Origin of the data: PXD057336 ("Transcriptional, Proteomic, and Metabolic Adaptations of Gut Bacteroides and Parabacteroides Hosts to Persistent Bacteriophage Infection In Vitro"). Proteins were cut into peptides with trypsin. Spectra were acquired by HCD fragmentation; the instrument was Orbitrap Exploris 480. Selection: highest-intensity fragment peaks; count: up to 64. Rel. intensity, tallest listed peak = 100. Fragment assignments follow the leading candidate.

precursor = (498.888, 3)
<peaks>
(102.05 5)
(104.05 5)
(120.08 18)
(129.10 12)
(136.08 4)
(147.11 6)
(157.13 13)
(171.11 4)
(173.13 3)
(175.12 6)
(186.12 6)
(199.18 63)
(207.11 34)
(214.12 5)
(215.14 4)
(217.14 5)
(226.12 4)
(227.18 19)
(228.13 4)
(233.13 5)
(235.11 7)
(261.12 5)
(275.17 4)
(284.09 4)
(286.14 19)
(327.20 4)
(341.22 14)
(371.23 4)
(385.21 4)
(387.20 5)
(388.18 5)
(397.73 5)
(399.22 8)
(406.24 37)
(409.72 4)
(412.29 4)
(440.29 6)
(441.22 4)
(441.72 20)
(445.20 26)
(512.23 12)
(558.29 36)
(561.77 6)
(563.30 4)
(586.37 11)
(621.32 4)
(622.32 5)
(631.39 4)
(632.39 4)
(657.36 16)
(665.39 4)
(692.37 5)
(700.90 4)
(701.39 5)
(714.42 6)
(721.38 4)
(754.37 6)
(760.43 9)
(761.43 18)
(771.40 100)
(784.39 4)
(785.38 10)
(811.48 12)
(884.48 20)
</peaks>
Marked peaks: 175.12: y1, 387.20: y3, 512.23: y8(2+), 561.77: y9(2+), 284.09: b3-H2O, 102.05: a1, 104.05: immonium M, 120.08: immonium F
Sequence: EGDAVDDFMKPDR
Estimated confidence: 0.90
Chemical formula: C62H95N17O24S | Bonds covered: 4 of 12 | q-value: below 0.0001 | Measured neutral mass: 1493.642 Da | Order taken from the database: E1-A4, D6-K10, P11-D12